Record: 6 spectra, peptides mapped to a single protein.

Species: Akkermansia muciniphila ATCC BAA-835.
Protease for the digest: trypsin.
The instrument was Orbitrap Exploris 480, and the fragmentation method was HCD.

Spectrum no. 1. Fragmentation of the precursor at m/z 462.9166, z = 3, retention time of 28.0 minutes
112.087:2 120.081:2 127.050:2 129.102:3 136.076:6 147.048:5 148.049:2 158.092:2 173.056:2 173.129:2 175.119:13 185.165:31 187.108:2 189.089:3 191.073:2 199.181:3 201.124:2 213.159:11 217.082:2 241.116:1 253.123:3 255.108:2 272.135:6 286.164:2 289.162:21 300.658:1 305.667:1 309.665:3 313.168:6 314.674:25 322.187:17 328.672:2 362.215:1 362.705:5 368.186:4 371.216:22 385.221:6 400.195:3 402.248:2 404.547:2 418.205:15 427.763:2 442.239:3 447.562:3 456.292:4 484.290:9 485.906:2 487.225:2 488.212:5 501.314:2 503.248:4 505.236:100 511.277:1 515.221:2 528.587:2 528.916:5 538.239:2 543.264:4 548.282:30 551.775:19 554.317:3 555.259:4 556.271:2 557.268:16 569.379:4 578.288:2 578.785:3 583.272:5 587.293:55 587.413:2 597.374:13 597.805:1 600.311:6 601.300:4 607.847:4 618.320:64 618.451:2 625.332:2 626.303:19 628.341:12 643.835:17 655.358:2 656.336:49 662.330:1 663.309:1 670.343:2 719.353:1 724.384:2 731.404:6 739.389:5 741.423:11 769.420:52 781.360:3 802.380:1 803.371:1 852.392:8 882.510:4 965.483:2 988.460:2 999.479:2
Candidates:
1. GDLRDVLLSENR, firm
Identified fragments: 112.087 immonium R-NH3, 158.092 y1-NH3, 173.056 b2, 173.129 internal-LS-CO, 175.119 y1, 185.165 internal-VL-CO, 189.089 internal-SE-CO, 201.124 internal-LS, 213.159 internal-VL, 217.082 internal-SE, 253.123 y4^2, 272.135 y2-NH3, 289.162 y2, 300.658 y5-H2O^2, 309.665 y5^2, 328.672 b6^2, 385.221 internal-DLR, 400.195 y3-H2O, 418.205 y3, 442.239 b4, 484.290 internal-LRDV, 487.225 y4-H2O, 488.212 y4-NH3, 505.236 y4, 557.268 b5, 597.805 b11-H2O^2, 600.311 y5-H2O, 601.300 y5-NH3, 607.847 y10^2, 618.320 y5, 628.341 a6, 656.336 b6, 731.404 y6, 741.423 a7, 769.420 b7, 882.510 b8

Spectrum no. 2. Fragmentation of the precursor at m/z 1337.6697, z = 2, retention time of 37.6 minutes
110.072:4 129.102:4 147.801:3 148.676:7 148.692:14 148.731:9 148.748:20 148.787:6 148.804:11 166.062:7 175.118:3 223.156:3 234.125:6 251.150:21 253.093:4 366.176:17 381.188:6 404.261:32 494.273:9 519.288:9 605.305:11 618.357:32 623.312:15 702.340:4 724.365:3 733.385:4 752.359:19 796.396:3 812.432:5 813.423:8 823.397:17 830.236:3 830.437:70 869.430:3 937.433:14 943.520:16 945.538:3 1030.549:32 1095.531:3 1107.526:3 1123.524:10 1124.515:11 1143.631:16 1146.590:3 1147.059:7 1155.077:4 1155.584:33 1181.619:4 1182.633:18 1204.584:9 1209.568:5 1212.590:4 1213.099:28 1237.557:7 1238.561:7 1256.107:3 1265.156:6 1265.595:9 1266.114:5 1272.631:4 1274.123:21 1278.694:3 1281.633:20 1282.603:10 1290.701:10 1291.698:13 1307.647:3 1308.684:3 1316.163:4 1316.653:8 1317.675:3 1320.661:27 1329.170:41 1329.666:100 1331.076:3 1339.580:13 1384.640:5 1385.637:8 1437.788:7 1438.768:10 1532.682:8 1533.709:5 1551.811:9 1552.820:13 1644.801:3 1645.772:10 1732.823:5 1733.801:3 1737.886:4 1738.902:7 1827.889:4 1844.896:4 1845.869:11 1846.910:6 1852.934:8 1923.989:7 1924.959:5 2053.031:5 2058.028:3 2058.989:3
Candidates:
1. IHDKEEANWNFFLSLPDVDRTK, firm
Identified fragments: 110.072 immonium H, 129.102 y1-H2O, 223.156 a2, 251.150 b2, 253.093 internal-HD, 366.176 b3, 381.188 internal-HDK, 404.261 y3, 494.273 b4, 519.288 y4, 605.305 b5-H2O, 618.357 y5, 623.312 b5, 724.365 a6, 733.385 y6, 752.359 b6, 812.432 y7-H2O, 823.397 b7, 830.437 y7, 937.433 b8, 943.520 y8, 1030.549 y9, 1123.524 b9, 1143.631 y10, 1155.077 y19^2, 1209.568 a10, 1212.590 y20^2, 1237.557 b10, 1238.561 b10 iso1, 1256.107 b21-NH3^2, 1290.701 y11, 1291.698 y11 iso1, 1329.170 precursor-NH3^2, 1329.666 precursor-NH3^2 iso1, 1384.640 b11, 1385.637 b11 iso1, 1437.788 y12, 1551.811 y13, 1552.820 y13 iso1, 1644.801 b13, 1737.886 y14, 1738.902 y14 iso1, 1827.889 b15-NH3, 1844.896 b15

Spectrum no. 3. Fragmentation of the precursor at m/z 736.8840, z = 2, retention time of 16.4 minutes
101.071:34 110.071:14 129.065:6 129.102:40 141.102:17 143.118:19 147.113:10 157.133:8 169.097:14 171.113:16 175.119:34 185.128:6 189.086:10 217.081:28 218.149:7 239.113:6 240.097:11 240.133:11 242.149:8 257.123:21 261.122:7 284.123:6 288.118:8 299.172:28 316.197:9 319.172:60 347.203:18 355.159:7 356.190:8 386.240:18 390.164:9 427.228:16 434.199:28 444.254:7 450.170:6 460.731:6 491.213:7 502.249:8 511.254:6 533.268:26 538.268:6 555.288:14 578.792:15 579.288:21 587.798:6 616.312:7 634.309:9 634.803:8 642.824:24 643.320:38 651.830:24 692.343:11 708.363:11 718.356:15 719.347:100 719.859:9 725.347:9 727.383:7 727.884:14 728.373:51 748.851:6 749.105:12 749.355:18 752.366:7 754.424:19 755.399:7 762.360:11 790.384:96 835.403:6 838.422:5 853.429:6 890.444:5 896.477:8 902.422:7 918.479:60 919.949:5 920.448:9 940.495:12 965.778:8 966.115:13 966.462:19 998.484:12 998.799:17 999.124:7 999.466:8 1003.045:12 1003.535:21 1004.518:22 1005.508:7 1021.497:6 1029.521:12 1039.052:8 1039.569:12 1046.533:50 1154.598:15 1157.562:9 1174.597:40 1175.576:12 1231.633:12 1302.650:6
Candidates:
1. GLQQQKAWVDSGR, firm
Identified fragments: 101.071 immonium Q, 143.118 a2, 171.113 b2, 175.119 y1, 242.149 internal-LQ, 257.123 internal-QQ, 299.172 b3, 319.172 y3, 427.228 b4, 434.199 y4, 533.268 y5, 538.268 b5-NH3, 555.288 b5, 578.792 y10-H2O^2, 579.288 y10-NH3^2, 587.798 y10^2, 642.824 y11-H2O^2, 643.320 y11-NH3^2, 651.830 y11^2, 719.347 y6, 727.884 precursor-H2O^2, 728.373 precursor-NH3^2, 754.424 b7, 790.384 y7, 918.479 y8, 940.495 b8, 1029.521 y9-NH3, 1039.569 b9, 1046.533 y9, 1154.598 b10, 1157.562 y10-NH3, 1174.597 y10, 1302.650 y11

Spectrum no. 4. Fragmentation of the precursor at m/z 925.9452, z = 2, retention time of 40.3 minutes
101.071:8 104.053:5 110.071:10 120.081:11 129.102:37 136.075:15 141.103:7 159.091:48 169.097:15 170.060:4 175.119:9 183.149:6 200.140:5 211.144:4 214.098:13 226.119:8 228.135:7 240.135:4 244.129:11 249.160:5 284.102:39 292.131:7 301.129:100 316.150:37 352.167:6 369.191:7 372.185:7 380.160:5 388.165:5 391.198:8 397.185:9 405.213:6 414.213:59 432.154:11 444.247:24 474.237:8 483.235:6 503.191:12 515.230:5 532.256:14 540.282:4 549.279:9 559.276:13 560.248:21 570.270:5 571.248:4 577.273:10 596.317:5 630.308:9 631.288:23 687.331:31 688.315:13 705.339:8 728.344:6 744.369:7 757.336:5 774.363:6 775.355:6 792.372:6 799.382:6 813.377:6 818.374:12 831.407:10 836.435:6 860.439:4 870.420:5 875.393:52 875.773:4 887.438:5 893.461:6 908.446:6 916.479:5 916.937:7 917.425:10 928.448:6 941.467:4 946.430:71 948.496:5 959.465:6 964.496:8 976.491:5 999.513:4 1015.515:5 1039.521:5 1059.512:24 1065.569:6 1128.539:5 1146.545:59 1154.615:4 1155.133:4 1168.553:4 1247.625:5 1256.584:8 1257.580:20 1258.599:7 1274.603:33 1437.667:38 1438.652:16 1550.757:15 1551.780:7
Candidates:
1. WNLYQSIAGMGADKPAE, firm
Identified fragments: 101.071 immonium Q, 104.053 immonium M, 136.075 immonium Y, 141.103 internal-PA-CO, 159.091 immonium W, 169.097 internal-PA, 200.140 internal-NL-CO, 228.135 internal-NL, 244.129 internal-DK, 284.102 b2-NH3, 292.131 internal-YQ, 301.129 b2, 316.150 y3, 372.185 internal-GADK, 391.198 internal-NLY, 397.185 b3-NH3, 405.213 internal-LYQ, 414.213 b3, 444.247 y4, 549.279 a4, 559.276 y5, 560.248 b4-NH3, 577.273 b4, 630.308 y6, 687.331 y7, 688.315 b5-NH3, 705.339 b5, 774.363 b6-H2O, 792.372 b6, 818.374 y8, 875.393 y9, 887.438 b7-H2O, 916.937 precursor-H2O^2, 917.425 precursor-NH3^2, 946.430 y10, 948.496 a8, 959.465 b8-NH3, 976.491 b8, 1059.512 y11, 1128.539 y12-H2O, 1146.545 y12, 1256.584 y13-H2O, 1257.580 y13-NH3, 1274.603 y13, 1437.667 y14, 1550.757 y15

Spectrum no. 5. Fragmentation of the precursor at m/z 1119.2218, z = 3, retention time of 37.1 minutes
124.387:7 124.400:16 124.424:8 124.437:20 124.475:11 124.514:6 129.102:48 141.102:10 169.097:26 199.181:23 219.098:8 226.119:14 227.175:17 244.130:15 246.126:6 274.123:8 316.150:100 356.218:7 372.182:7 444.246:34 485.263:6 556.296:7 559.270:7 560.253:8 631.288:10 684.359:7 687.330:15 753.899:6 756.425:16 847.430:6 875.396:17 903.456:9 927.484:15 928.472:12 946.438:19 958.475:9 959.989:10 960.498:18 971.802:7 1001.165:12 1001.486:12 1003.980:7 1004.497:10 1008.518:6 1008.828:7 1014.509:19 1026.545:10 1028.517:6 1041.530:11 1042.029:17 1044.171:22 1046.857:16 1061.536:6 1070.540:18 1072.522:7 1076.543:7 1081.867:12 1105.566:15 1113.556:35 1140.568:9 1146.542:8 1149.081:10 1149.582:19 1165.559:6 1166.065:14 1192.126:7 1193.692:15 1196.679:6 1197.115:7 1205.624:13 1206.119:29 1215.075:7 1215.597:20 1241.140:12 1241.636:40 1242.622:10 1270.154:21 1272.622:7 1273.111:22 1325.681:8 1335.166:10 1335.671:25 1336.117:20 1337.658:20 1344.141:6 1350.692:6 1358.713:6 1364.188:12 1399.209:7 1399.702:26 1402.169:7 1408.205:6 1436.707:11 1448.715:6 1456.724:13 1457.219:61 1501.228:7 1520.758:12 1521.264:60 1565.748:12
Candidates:
1. LLEEAQKDVWHRWNLYQSIAGMGADKPAE, firm
Identified fragments: 199.181 a2, 219.098 y2, 227.175 b2, 316.150 y3, 356.218 b3, 444.246 y4, 485.263 b4, 556.296 b5, 559.270 y5, 684.359 b6, 687.330 y7, 875.396 y9, 903.456 b14^2, 927.484 b8, 946.438 y10, 959.989 b15^2, 960.498 b15^2 iso1, 1003.980 y18^2, 1008.518 b9-H2O, 1026.545 b9, 1041.530 b16^2, 1042.029 b16^2 iso1, 1072.522 y19^2, 1105.566 b17^2, 1113.556 precursor-NH3^3, 1140.568 b18-NH3^2, 1146.542 y12, 1149.081 b18^2, 1149.582 b18^2 iso1, 1165.559 y20^2, 1166.065 y20^2 iso1, 1197.115 b19-NH3^2, 1205.624 b19^2, 1206.119 b19^2 iso1, 1215.075 y21^2, 1241.140 b20^2, 1272.622 y22^2, 1335.166 b22^2, 1335.671 b22^2 iso1, 1399.209 b24^2, 1456.724 b25^2, 1520.758 b26^2

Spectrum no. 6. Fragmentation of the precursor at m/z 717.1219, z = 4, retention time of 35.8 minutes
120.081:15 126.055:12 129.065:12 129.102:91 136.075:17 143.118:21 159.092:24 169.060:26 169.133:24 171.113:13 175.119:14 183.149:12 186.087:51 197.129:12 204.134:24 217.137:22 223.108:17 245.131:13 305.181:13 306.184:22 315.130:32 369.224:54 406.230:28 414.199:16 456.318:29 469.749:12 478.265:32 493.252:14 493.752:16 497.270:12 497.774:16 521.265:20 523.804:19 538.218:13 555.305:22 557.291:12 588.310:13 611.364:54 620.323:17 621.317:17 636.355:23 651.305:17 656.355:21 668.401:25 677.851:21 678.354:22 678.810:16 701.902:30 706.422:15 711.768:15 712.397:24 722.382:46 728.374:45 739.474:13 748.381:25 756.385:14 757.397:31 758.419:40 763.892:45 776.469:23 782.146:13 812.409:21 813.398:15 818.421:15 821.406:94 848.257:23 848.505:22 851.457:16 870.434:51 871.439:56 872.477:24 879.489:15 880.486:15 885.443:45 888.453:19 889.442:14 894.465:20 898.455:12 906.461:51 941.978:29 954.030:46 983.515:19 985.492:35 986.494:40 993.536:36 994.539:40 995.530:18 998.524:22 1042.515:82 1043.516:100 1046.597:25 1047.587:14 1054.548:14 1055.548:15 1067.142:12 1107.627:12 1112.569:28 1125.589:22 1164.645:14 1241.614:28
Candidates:
1. GQEVVDKNIAAVDATLENLHQVDTTGK, firm
Identified fragments: 129.102 y1-H2O, 169.060 b2-NH3, 186.087 b2, 204.134 y2, 305.181 y3, 315.130 b3, 406.230 y4, 414.199 b4, 493.252 internal-NLHQ, 620.323 y6, 621.317 y11^2, 677.851 y12^2, 678.354 y12^2 iso1, 728.374 y13^2, 748.381 y7, 756.385 b7, 763.892 y14^2, 812.409 y15-H2O^2, 821.406 y15^2, 870.434 b8, 871.439 b8 iso1, 885.443 y8, 906.461 y17^2, 941.978 y18^2, 983.515 b9, 998.524 y9, 1054.548 b10, 1055.548 y20^2, 1112.569 y10, 1125.589 b11, 1241.614 y11
Further peaks fit a co-eluting peptide: KITIPDPNNIGPMTTWPPR (3+), giving 175.119 y1, 369.224 y3, 456.318 b4, 555.305 y4, 656.355 y5, 668.401 b6, 757.397 y6, 879.489 b8, 985.492 y8, 993.536 b9, 1042.515 y9

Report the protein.
Pyruvate flavodoxin/ferredoxin oxidoreductase domain protein (Amuc_0799, B2UQ98).

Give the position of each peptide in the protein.
GQEVVDKNIAAVDATLENLHQVDTTGK (607-633), IHDKEEANWNFFLSLPDVDRTK (789-810), GLQQQKAWVDSGR (1099-1111), GDLRDVLLSENR (1138-1149), LLEEAQKDVWHRWNLYQSIAGMGADKPAE (1164-1192), WNLYQSIAGMGADKPAE (1176-1192).

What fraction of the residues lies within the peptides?
103 of its 1192 residues (9%).